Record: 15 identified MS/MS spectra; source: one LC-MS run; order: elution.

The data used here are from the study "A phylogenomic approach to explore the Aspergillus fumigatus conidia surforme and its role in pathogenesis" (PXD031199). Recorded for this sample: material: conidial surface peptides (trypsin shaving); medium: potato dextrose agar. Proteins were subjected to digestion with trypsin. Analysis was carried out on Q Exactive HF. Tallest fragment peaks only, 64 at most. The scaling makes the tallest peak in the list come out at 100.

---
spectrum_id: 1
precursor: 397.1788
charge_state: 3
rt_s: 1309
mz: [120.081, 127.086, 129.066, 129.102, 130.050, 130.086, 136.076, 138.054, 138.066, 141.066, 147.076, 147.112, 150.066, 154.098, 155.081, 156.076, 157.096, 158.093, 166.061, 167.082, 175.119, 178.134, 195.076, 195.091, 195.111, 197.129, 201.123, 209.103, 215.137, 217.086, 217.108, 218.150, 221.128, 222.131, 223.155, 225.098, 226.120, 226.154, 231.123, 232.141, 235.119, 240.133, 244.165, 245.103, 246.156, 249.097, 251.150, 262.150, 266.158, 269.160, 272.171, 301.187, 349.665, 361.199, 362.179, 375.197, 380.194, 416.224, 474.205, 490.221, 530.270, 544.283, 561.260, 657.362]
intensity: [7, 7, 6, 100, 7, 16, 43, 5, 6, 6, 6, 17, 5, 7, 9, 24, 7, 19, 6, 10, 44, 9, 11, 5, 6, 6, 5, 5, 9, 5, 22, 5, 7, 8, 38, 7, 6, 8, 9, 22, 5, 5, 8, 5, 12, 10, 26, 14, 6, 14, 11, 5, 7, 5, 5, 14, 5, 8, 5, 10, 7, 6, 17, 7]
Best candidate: QAYEHADEAR
Probability correct: 0.99
Matched intensity: 22%
Peak annotations: 136.076 (imm(Y)); 158.093 (y1-NH3); 175.119 (y1); 246.156 (y2); 349.665 (y6²⁺); 375.197 (y3); 474.205 (b4-H2O); 490.221 (y4); 561.260 (y5)

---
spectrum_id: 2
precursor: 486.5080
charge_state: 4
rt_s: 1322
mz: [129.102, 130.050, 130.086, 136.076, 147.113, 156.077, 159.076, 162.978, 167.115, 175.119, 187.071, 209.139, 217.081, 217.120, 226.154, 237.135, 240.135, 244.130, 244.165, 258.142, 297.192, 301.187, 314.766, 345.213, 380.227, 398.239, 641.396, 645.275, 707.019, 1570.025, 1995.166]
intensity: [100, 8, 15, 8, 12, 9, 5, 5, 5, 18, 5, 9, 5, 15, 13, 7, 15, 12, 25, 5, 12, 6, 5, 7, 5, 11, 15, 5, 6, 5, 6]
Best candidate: KKDAETDGEAEKPAKTPK
Probability correct: 0.90
Matched intensity: 69%
Peak annotations: 129.102 (b2²⁺); 130.086 (y1-NH3); 147.113 (y1); 159.076 (internal DA-CO); 187.071 (internal DA); 217.081 (internal TD); 226.154 (y2-H2O); 240.135 (internal EK-H2O); 244.130 (internal KD); 244.165 (y2); 258.142 (internal EK); 297.192 (internal KPA); 301.187 (internal AKT); 345.213 (y3); 398.239 (internal PAKT); 641.396 (y6)

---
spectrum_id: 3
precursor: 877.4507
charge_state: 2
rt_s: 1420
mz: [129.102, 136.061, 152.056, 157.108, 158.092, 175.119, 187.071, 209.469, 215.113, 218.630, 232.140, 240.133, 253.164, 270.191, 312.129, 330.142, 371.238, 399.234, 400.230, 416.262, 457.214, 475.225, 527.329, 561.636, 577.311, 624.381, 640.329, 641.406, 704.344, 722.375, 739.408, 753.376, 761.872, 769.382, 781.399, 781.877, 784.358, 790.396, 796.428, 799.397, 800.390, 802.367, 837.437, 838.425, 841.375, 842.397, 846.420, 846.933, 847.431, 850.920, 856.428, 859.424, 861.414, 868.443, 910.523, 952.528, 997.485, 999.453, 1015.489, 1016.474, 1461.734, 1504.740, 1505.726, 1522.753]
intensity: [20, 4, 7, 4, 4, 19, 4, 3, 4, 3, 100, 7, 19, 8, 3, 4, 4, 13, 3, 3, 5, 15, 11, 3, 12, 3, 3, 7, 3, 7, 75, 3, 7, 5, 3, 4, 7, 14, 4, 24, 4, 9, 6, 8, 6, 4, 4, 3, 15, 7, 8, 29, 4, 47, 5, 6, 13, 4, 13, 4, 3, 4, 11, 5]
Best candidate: LREKPDGRPTEGADGR
Probability correct: 0.98
Matched intensity: 65%
Peak annotations: 157.108 (y1-H2O); 158.092 (y1-NH3); 175.119 (y1); 187.071 (internal EG); 215.113 (y2-NH3); 232.140 (y2); 253.164 (b2-NH3); 270.191 (b2); 330.142 (y3-NH3); 371.238 (a3); 399.234 (b3); 457.214 (y5-H2O); 475.225 (y5); 527.329 (b4); 624.381 (b5); 722.375 (b6-NH3); 739.408 (b6); 753.376 (b14-NH3²⁺); 781.877 (b15-NH3²⁺); 784.358 (y8-H2O); 790.396 (b15²⁺); 796.428 (b7); 802.367 (y8); 868.443 (prec-H2O²⁺); 952.528 (b8); 997.485 (y10-H2O); 1015.489 (y10); 1504.740 (b14-H2O); 1505.726 (b14-NH3); 1522.753 (b14)

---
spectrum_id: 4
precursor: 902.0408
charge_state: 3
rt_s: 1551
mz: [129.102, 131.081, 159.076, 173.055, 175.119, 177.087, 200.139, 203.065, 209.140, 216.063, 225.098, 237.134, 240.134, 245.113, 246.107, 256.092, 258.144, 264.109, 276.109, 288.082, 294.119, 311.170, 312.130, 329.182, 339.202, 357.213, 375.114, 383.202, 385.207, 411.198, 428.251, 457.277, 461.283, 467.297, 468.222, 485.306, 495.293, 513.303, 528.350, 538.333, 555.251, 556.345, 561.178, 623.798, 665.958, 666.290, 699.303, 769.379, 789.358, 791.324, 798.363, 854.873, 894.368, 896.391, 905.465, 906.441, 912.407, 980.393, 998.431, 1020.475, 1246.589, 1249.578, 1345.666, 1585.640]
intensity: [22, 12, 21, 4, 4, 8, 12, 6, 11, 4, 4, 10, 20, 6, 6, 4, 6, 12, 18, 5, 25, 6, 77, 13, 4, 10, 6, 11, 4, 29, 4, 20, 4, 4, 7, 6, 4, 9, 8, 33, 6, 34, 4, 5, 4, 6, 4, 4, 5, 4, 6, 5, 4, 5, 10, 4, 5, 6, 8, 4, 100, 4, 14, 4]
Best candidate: SSHVGSSGVNAGHRDEMTADSDGDASAS
Probability correct: 0.90
Matched intensity: 32%
Peak annotations: 159.076 (y2-H2O); 177.087 (y2); 246.107 (y3-H2O); 288.082 (internal DGD); 294.119 (b3-H2O); 312.130 (b3); 375.114 (internal DSDG); 383.202 (a4); 411.198 (b4); 468.222 (b5); 555.251 (b6); 699.303 (b8); 789.358 (b16²⁺); 854.873 (b17²⁺); 896.391 (b18-H2O²⁺); 912.407 (b10); 998.431 (b20²⁺)

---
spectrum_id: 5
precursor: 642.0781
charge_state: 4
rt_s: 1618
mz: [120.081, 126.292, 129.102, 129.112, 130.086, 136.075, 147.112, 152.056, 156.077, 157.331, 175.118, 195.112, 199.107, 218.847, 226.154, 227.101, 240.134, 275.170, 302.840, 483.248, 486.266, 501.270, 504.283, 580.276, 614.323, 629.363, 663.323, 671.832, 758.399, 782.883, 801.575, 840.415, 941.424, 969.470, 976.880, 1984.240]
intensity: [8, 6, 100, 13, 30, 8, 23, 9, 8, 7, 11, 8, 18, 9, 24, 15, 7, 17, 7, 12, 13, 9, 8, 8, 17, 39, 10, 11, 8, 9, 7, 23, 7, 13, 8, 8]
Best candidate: RLSEQPEERAEKPEQEPKEGAK
Probability correct: 0.90
Matched intensity: 57%
Peak annotations: 129.102 (y1-H2O); 129.112 (a1); 130.086 (y1-NH3); 147.112 (y1); 275.170 (y3); 486.266 (b4); 614.323 (b5); 629.363 (y6); 663.323 (b11²⁺); 758.399 (y7); 840.415 (b7); 969.470 (b8)

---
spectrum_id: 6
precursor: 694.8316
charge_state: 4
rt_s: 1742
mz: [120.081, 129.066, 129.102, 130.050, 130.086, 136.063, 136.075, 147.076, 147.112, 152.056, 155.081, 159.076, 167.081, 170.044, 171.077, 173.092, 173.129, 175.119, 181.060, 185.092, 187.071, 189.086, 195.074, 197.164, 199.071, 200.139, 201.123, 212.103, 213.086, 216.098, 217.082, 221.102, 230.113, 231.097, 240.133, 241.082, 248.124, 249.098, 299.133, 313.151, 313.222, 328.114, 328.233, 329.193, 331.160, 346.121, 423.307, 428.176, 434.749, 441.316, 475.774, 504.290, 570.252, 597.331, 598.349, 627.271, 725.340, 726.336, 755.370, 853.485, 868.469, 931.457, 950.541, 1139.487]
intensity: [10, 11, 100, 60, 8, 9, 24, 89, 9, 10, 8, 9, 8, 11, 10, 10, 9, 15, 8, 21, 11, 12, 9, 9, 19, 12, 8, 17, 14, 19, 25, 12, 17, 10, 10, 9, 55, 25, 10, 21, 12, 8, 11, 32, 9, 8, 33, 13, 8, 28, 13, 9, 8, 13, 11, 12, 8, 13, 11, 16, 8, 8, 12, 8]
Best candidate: KAKLPGSADAQKPMNGSGESEESQTTQ
Probability correct: 0.90
Matched intensity: 40%
Peak annotations: 129.066 (y1-H2O); 130.050 (y1-NH3); 147.076 (y1); 200.139 (b2); 216.098 (internal GSA); 230.113 (y2-H2O); 231.097 (y2-NH3); 248.124 (y2); 313.151 (internal PGSA); 313.222 (internal AKL); 328.114 (internal ESE-H2O); 328.233 (b3); 331.160 (y3-H2O); 346.121 (internal ESE); 423.307 (b4-H2O); 428.176 (internal PGSAD); 434.749 (b9²⁺); 441.316 (b4); 598.349 (b12²⁺)

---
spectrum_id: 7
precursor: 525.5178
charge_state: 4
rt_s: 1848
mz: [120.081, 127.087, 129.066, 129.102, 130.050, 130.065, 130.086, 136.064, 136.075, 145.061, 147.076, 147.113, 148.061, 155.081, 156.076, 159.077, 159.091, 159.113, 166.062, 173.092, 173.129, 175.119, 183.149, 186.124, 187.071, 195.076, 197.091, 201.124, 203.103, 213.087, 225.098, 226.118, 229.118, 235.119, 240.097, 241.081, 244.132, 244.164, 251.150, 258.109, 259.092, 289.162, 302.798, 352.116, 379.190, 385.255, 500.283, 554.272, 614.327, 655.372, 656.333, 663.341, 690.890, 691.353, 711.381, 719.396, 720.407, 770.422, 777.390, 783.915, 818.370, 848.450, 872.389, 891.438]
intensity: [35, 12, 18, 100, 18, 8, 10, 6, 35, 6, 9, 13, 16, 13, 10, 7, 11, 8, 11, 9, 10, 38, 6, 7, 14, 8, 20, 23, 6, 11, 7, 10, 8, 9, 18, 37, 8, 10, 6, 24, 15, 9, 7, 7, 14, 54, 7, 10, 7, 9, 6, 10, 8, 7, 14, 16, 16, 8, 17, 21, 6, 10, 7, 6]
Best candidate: QERIEAKRNALAGEEQQE
Probability correct: 0.90
Matched intensity: 21%
Peak annotations: 130.050 (y1-H2O); 148.061 (y1); 240.097 (b2-H2O); 241.081 (b2-NH3); 258.109 (b2); 259.092 (y2-NH3); 655.372 (b11²⁺); 656.333 (b5); 690.890 (b12²⁺); 719.396 (b13²⁺); 783.915 (b14²⁺); 848.450 (b15²⁺)

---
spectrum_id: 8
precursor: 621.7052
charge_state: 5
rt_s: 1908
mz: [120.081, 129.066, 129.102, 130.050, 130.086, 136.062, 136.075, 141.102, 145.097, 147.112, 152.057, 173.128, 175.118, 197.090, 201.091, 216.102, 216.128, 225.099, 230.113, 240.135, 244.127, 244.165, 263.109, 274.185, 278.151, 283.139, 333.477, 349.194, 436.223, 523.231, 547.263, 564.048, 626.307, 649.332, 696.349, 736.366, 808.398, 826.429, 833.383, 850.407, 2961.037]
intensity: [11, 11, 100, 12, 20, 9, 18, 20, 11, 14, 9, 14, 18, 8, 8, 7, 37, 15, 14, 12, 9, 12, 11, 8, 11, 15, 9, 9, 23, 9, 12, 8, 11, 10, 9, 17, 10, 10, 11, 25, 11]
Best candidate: TQQDLRKPESHASHAAGGNTPANSNVSAMK
Probability correct: 0.90
Matched intensity: 47%
Peak annotations: 129.102 (y1-H2O); 130.086 (y1-NH3); 147.112 (y1); 230.113 (b2); 278.151 (y2); 283.139 (internal PAN); 349.194 (y3); 436.223 (y4); 649.332 (y6); 696.349 (b12²⁺); 736.366 (y7); 808.398 (b14²⁺); 833.383 (y8-NH3); 850.407 (y8)

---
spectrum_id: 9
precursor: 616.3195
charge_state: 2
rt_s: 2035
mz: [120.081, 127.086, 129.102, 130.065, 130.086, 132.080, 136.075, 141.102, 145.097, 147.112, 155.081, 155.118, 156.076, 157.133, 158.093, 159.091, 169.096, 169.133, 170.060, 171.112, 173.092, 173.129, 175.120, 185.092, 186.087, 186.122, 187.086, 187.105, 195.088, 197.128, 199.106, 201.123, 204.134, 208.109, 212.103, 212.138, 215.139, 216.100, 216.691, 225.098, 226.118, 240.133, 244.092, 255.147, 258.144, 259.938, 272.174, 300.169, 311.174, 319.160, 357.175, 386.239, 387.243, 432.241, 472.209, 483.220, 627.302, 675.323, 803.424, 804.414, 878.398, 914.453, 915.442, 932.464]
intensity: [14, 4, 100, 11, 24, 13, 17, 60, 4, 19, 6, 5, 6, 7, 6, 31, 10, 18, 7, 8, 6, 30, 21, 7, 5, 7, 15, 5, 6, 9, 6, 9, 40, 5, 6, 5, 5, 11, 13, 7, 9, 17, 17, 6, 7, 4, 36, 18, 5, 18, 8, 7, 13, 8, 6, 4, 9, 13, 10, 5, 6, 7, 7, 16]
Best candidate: LWEKNEIDGK
Probability correct: 0.99
Matched intensity: 44%
Peak annotations: 129.102 (y1-H2O); 130.086 (y1-NH3); 147.112 (y1); 159.091 (imm(W)); 186.122 (y2-H2O); 187.105 (y2-NH3); 204.134 (y2); 272.174 (a2); 300.169 (b2); 319.160 (y3); 357.175 (internal NEI); 432.241 (y4); 675.323 (y6); 803.424 (y7); 914.453 (y8-H2O); 915.442 (y8-NH3); 932.464 (y8)

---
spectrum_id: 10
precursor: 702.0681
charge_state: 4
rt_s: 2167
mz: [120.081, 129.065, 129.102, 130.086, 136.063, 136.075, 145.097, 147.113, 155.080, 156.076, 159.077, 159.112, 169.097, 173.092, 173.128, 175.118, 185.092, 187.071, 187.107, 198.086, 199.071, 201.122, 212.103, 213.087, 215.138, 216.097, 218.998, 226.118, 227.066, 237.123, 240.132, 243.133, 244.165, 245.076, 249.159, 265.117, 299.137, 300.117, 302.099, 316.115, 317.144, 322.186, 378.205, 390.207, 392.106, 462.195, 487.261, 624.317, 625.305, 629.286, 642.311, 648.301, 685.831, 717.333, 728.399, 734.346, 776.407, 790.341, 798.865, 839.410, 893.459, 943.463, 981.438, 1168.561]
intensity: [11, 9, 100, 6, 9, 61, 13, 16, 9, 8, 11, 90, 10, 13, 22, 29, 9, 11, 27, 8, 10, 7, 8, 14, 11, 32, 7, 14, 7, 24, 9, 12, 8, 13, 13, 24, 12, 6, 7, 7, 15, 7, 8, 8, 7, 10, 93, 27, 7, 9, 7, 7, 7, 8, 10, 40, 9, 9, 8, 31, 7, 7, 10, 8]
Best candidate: SVSQTYLEDADEPSDSNKSQHPSQR
Probability correct: 0.90
Matched intensity: 61%
Peak annotations: 136.075 (imm(Y)); 159.077 (internal DA-CO); 159.112 (a2); 169.097 (b2-H2O); 175.118 (y1); 185.092 (internal PS); 187.071 (internal DA); 187.107 (b2); 198.086 (internal SQ-H2O); 215.138 (internal LE-CO); 216.097 (internal SQ); 227.066 (internal ED-H2O); 237.123 (internal TY-CO); 243.133 (internal LE); 245.076 (internal ED); 265.117 (internal TY); 300.117 (internal PSD); 302.099 (internal DAD); 316.115 (internal EDA); 317.144 (internal SQT); 390.207 (y3); 487.261 (y4); 624.317 (y5); 629.286 (internal PSDSNK); 642.311 (y11²⁺); 648.301 (b6-H2O); 685.831 (y12²⁺); 734.346 (y13²⁺); 798.865 (y14²⁺); 839.410 (y7); 1168.561 (y10)

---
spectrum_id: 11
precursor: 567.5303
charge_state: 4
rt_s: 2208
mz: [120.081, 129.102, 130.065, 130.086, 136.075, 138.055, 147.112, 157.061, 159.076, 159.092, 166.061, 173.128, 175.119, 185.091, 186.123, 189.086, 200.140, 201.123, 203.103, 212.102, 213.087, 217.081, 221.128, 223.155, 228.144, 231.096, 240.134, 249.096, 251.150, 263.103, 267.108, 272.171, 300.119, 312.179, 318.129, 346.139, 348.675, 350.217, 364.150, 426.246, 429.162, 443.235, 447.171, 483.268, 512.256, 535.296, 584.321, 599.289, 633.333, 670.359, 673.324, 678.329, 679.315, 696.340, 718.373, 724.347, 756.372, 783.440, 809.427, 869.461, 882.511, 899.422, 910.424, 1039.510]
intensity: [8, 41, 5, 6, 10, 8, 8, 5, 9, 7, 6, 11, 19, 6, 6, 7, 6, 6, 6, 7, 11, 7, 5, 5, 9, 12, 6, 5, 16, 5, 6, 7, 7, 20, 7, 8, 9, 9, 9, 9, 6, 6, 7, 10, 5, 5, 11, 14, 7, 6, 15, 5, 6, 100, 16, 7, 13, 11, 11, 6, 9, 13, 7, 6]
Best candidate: RAPTGTNSNLSETEIPSAEHR
Probability correct: 0.99
Matched intensity: 40%
Peak annotations: 175.119 (y1); 228.144 (b2); 300.119 (internal SET-H2O); 312.179 (y2); 318.129 (internal SET); 348.675 (y6²⁺); 426.246 (b4); 447.171 (internal SETE); 483.268 (b5); 512.256 (y4); 584.321 (b6); 599.289 (y5); 678.329 (y6-H2O); 679.315 (y6-NH3); 696.340 (y6); 809.427 (y7); 899.422 (b9); 1039.510 (y9)
Another precursor seems to contribute: GGRTAAQNIIPSSTGAAK (3+, m/z 567.31): 147.112 (y1); 443.235 (b5); 718.373 (y8); 756.372 (b8); 869.461 (b9)

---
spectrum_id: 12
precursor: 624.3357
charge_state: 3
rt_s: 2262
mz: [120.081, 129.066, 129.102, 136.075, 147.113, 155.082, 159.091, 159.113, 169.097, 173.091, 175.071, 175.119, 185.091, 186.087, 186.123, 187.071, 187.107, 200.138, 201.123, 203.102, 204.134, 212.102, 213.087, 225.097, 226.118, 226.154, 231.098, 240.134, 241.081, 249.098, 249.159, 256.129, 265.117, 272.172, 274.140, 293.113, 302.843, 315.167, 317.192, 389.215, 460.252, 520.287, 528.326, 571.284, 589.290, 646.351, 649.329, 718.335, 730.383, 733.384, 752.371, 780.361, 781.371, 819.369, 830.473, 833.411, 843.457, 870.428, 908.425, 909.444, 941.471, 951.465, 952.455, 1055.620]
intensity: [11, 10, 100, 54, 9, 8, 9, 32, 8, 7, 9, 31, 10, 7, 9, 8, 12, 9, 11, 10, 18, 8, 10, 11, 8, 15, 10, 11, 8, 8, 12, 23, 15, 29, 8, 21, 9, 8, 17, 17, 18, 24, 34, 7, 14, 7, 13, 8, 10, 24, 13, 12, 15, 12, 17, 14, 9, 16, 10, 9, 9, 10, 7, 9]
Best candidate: SSVVKTTQVAHSTIDAAR
Probability correct: 0.90
Matched intensity: 14%
Peak annotations: 175.071 (b2); 175.119 (y1); 256.129 (b3-H2O); 274.140 (b3); 315.167 (y6-NH3²⁺); 317.192 (y3); 646.351 (y6); 733.384 (y7); 941.471 (y9)

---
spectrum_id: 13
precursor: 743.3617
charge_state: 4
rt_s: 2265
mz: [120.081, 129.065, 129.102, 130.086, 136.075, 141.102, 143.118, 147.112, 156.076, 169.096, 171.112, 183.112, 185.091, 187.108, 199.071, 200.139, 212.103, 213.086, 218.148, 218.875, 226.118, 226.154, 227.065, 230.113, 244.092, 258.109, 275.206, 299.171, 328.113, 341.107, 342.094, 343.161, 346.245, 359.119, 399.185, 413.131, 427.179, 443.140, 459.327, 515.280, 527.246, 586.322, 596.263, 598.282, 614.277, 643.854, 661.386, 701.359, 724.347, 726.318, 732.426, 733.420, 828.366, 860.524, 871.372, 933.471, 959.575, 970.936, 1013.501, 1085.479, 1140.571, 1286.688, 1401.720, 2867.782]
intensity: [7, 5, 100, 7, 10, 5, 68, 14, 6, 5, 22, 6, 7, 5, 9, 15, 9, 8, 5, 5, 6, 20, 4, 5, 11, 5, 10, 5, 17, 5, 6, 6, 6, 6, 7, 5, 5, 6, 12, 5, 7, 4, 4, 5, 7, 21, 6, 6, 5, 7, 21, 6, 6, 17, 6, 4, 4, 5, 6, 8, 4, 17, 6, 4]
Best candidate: AVQDDAPKADDSEQVDPDDVKASDLAKK
Probability correct: 0.90
Matched intensity: 61%
Peak annotations: 129.102 (y1-H2O); 130.086 (y1-NH3); 143.118 (a2); 147.112 (y1); 171.112 (b2); 275.206 (y2); 299.171 (b3); 328.113 (internal DPD); 343.161 (internal VQD); 346.245 (y3); 359.119 (internal QDD); 427.179 (internal VDPD); 443.140 (internal DPDD); 459.327 (y4); 527.246 (internal PKADD); 586.322 (y11-H2O²⁺); 614.277 (internal PKADDS); 643.854 (y12²⁺); 661.386 (y6); 701.359 (y13²⁺); 732.426 (y7); 860.524 (y8); 959.575 (y9); 1286.688 (y12); 1401.720 (y13)

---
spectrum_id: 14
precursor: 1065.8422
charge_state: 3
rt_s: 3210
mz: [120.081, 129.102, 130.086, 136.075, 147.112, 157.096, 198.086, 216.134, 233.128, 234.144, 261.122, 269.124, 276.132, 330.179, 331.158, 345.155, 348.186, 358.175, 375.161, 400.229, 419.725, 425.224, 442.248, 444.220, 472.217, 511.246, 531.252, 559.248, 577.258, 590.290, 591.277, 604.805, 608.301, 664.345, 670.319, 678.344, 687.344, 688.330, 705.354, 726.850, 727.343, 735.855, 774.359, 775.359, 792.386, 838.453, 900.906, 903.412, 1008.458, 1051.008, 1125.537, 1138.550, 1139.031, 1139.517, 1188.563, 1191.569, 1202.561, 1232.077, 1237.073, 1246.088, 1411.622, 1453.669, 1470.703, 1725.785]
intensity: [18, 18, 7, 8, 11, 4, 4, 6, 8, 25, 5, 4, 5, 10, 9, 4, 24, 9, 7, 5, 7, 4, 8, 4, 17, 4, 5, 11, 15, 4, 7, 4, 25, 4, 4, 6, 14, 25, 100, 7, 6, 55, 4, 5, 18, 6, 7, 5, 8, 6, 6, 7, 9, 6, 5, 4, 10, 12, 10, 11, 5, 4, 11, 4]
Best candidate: ERRPGIEGGNAAFDSGGEGTGLFQSPPYNSK
Probability correct: 0.99
Matched intensity: 84%
Peak annotations: 120.081 (imm(F)); 129.102 (y1-H2O); 130.086 (y1-NH3); 136.075 (imm(Y)); 147.112 (y1); 216.134 (y2-H2O); 233.128 (internal PY-CO); 234.144 (y2); 261.122 (internal PY); 269.124 (b2-NH3); 276.132 (internal FQ); 330.179 (y3-H2O); 331.158 (y3-NH3); 348.186 (y3); 358.175 (internal PPY); 419.725 (b7²⁺); 425.224 (b3-NH3); 442.248 (b3); 472.217 (internal PPYN); 511.246 (y4); 559.248 (internal PPYNS); 590.290 (y5-H2O); 591.277 (y5-NH3); 604.805 (b12²⁺); 608.301 (y5); 678.344 (b13²⁺); 687.344 (y6-H2O); 688.330 (y6-NH3); 705.354 (y6); 726.850 (b14-H2O²⁺); 727.343 (b14-NH3²⁺); 735.855 (b14²⁺); 775.359 (y7-NH3); 792.386 (y7); 838.453 (b7); 900.906 (b18²⁺); 903.412 (y8-NH3); 1008.458 (b21²⁺); 1138.550 (b23²⁺); 1191.569 (b12-NH3); 1202.561 (b24²⁺); 1237.073 (b25-H2O²⁺); 1246.088 (b25²⁺); 1453.669 (b14-NH3); 1470.703 (b14); 1725.785 (y17)

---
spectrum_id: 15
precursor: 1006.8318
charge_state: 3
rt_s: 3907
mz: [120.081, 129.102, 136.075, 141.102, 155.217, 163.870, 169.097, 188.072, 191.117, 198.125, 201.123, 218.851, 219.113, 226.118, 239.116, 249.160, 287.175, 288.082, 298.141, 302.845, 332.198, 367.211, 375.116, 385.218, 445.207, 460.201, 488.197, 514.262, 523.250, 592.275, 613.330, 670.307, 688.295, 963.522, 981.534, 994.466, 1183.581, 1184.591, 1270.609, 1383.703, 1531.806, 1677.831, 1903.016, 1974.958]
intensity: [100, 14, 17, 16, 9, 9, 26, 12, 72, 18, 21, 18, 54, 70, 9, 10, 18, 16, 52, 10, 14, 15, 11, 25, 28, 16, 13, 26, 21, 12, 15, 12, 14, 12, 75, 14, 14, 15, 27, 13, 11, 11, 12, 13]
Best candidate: AFLSDDGIPQPAEFFLSSDPSAIVEHTK
Probability correct: 0.90
Matched intensity: 81%
Peak annotations: 120.081 (imm(F)); 129.102 (y1-H2O); 141.102 (internal PA-CO); 169.097 (internal PA); 191.117 (a2); 198.125 (internal PQ-CO); 201.123 (internal LS); 219.113 (b2); 226.118 (internal PQ); 288.082 (internal DDG); 298.141 (internal PAE); 332.198 (b3); 367.211 (y3-H2O); 375.116 (internal SDDG); 385.218 (y3); 445.207 (internal PAEF); 514.262 (y4); 523.250 (internal PQPAE); 592.275 (internal PAEFF); 613.330 (y5); 688.295 (b7-H2O); 963.522 (y9-H2O); 981.534 (y9); 1183.581 (y11); 1184.591 (y11 iso1); 1270.609 (y12); 1383.703 (y13); 1677.831 (y15); 1974.958 (y18)